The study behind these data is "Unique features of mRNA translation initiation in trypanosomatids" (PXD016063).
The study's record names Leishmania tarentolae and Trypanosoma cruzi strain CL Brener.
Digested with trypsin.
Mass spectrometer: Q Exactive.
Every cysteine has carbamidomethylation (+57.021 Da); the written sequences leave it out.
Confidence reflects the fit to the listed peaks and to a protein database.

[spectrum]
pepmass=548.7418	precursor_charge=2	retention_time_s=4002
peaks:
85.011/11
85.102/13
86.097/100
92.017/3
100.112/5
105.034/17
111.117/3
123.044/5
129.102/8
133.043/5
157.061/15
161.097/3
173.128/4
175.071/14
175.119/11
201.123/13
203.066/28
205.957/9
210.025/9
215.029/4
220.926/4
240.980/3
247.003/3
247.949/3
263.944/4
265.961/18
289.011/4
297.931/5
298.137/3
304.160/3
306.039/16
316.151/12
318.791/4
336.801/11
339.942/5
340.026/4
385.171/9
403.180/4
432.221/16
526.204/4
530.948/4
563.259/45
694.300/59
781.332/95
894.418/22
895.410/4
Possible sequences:
1. SDLSMMQER, probability 50%
2. SDISMMQER, probability 50%
Matched peaks (best match):
- 86.097: Imm-L/I
- 173.128: LS-CO internal
- 175.071: a2+
- 175.119: y1+
- 201.123: LS internal
- 203.066: b2+
- 298.137: b3-H2O+
- 304.160: y2+
- 316.151: b3+
- 385.171: b4-H2O+
- 403.180: b4+
- 432.221: y3+
- 563.259: y4+
- 694.300: y5+
- 781.332: y6+
- 894.418: y7+